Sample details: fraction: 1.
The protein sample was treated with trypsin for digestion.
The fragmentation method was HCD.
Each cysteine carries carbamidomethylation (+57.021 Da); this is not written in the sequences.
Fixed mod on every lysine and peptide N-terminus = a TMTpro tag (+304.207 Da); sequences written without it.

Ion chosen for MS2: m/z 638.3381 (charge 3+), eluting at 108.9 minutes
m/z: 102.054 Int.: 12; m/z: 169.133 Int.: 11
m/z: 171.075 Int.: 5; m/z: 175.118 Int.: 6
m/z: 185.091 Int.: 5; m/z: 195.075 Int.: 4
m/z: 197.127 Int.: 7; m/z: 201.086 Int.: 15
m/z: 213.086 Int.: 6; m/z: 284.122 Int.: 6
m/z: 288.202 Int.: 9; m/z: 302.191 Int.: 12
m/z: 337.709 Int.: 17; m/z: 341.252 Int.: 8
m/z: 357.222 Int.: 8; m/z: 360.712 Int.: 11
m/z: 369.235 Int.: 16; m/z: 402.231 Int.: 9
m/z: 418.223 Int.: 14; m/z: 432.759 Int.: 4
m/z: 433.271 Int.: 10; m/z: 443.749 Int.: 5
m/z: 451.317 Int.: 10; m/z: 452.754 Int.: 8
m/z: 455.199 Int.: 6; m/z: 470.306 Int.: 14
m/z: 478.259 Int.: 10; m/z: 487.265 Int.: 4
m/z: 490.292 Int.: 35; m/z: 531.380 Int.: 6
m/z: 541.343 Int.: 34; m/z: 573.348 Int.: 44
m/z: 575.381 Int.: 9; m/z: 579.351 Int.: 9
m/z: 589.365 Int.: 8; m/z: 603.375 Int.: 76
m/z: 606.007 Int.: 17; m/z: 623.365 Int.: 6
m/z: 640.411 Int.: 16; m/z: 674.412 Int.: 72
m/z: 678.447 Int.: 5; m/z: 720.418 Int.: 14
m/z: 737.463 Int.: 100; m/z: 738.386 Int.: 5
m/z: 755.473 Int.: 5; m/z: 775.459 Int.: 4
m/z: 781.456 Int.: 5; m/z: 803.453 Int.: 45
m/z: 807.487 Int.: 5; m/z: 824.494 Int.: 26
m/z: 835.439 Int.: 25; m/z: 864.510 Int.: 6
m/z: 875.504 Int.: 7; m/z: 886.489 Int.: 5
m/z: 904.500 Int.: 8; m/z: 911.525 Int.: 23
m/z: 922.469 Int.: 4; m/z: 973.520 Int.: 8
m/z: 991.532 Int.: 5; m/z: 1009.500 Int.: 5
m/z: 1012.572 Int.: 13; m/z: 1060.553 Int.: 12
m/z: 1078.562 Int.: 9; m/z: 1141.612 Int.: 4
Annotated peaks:
175.118	y(1)
288.202	y(2)
455.199	y(3)
738.386	y(6)
835.439	y(7)
418.223	y(7)(2+)
922.469	y(8)
1009.500	y(9)
433.271	b(1)
490.292	b(2)
603.375	b(3)
674.412	b(4)
803.453	b(5)
904.500	b(6)
991.532	b(7)
1078.562	b(8)
357.222	y(3)-H3PO4
470.306	y(4)-H3PO4
541.343	y(5)-H3PO4
640.411	y(6)-H3PO4
737.463	y(7)-H3PO4
369.235	y(7)-H3PO4(2+)
824.494	y(8)-H3PO4
911.525	y(9)-H3PO4
1012.572	y(10)-H3PO4
1141.612	y(11)-H3PO4
886.489	b(6)-H2O
973.520	b(7)-H2O
1060.553	b(8)-H2O
575.381	a(3)
775.459	a(5)
169.133	int(PV-CO)
185.091	int(SP)
197.127	int(PV)
201.086	int(AE)
102.054	imm E
Best hit: QGLAETSSPVAIS(ph)LR (0.99)
Monoisotopic mass: 1911.9991 Da | Error: -3.5 ppm | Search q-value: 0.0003 | Neutral mass: 1911.992 Da | Residues whose order the peaks leave open: V10-I12